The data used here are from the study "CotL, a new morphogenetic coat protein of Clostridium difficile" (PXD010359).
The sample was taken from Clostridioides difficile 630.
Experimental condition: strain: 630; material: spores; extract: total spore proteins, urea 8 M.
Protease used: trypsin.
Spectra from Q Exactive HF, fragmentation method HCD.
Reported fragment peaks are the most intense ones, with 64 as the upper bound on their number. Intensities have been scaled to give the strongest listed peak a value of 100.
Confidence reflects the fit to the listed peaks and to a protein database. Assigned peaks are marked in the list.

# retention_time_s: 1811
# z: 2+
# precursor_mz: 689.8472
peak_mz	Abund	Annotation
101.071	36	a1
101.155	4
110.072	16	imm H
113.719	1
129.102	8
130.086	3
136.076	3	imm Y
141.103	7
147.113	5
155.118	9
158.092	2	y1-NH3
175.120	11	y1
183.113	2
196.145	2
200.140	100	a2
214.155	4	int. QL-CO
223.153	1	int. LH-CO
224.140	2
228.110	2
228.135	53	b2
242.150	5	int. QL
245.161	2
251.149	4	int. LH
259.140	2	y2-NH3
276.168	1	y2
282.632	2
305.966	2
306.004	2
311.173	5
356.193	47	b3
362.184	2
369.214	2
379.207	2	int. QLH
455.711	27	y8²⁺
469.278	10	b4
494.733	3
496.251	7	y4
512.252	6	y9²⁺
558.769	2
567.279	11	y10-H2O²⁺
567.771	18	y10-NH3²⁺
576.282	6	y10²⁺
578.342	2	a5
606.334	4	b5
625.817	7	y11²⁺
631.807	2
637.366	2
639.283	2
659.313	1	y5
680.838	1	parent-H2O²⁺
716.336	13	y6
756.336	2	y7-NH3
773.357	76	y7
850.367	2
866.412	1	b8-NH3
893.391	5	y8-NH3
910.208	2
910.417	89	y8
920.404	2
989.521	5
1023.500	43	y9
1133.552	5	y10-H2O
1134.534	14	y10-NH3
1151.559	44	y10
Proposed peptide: [Carbamidomethyl]-AVQLHGGYGYTR 0.85 or none of these 0.15
Formula: C61H91N19O18
Calculated monoisotopic mass: 1377.6789 Da
Precursor mass error: +0.7 ppm
Explained intensity: 89%
Bond coverage: 10 of 11
Residues whose order the peaks leave open: G9-Y10